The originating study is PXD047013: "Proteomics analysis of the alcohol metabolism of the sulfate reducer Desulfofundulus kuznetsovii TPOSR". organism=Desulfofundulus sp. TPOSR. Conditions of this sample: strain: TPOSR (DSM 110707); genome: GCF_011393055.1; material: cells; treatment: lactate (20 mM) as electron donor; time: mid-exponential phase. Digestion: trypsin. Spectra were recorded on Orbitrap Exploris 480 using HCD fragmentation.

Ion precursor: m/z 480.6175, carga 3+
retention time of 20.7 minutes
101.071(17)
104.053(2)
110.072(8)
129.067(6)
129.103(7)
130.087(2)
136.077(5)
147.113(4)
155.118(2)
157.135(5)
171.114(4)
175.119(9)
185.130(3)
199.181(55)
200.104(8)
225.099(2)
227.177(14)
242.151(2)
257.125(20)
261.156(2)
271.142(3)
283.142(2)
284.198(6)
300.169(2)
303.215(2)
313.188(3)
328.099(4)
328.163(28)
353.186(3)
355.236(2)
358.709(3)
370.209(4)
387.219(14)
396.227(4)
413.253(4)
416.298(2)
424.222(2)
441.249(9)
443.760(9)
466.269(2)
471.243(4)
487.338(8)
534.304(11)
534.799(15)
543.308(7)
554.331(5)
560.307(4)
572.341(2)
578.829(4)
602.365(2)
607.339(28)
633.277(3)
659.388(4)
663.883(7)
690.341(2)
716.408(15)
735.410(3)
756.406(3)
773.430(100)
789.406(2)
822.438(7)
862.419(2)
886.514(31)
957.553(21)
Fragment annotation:
y1 +R 175.119
y2 +K 303.215
y3 +I 416.298
y4 +A 487.338
y5 +D 602.365
y6 +G 659.388
y7 +G 716.408
y7++ 358.709
y8 +G 773.430
y8++ 387.219
y9 +I 886.514
y9++ 443.760
y10 +A 957.553
y11++ +Q 543.308
y12++ +A 578.829
y13++ +G 607.339
y14++ +L 663.883
b2 +LL 227.177
b3 +G 284.198
b4 +A 355.236
b6 +QA 554.331
y8-NH3 756.406
y11-H2O++ 534.304
y11-NH3++ 534.799
b5-NH3 466.269
a2 199.181
int(GA) 129.067
int(AI-CO) 157.135
int(LG) 171.114
int(AI) 185.130
int(AQ) 200.104
int(LGA) 242.151
int(GAQ) 257.125
int(AQA) 271.142
int(QAI) 313.188
int(GAQA) 328.163
int(LGAQ) 370.209
Q immonium 101.071
Top hit: LLGAQAIGGGDAIKR
Probability: 99%
Mods: none
Cleavages seen: 14 of 14
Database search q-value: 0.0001
Neutral mass: 1438.831 Da
Order not fixed by the main ion series: none